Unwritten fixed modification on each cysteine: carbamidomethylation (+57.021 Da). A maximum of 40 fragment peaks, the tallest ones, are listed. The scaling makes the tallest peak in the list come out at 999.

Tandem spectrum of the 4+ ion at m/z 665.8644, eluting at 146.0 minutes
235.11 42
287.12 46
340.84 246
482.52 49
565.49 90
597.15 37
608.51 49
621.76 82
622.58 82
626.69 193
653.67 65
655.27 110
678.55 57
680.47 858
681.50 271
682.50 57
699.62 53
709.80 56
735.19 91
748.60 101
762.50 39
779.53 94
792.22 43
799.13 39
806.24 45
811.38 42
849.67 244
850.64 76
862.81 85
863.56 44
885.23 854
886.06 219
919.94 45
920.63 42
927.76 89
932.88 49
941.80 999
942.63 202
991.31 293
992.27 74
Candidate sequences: {"[Carbamyl]-DAGMFGTLRHLIIGGDALVPHIVSK": "80%"}
Observed mass: 2659.428 Da
Annotated peaks:
235.11 42 n/a
287.12 46 b3
340.84 246 y6++
482.52 49 y9++
565.49 90 n/a
597.15 37 y12++
608.51 49 n/a
621.76 82 b11++
622.58 82 n/a
626.69 193 n/a
653.67 65 y13++
655.27 110 n/a
678.55 57 b12++
680.47 858 y6
681.50 271 y6 M+1
682.50 57 n/a
699.62 53 y20+++
709.80 56 n/a
735.19 91 b13++
748.60 101 y21+++
762.50 39 y7-NH3
779.53 94 y7
792.22 43 n/a
799.13 39 n/a
806.24 45 n/a
811.38 42 y23+++
849.67 244 b16++
850.64 76 n/a
862.81 85 n/a
863.56 44 n/a
885.23 854 b17++
886.06 219 n/a
919.94 45 n/a
920.63 42 n/a
927.76 89 n/a
932.88 49 n/a
941.80 999 b18++
942.63 202 n/a
991.31 293 b19++
992.27 74 n/a

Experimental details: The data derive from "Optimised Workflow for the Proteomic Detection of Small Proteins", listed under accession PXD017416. Sample species: Bacillus subtilis subsp. subtilis str. 168. Conditions of this sample: strain: 168 trp+; material: cells; extract: Lys-C digest; method: LTQ Orbitrap Elite, CID. Fragmentation: CID. Expect fragment mass errors of up to 0.5 m/z.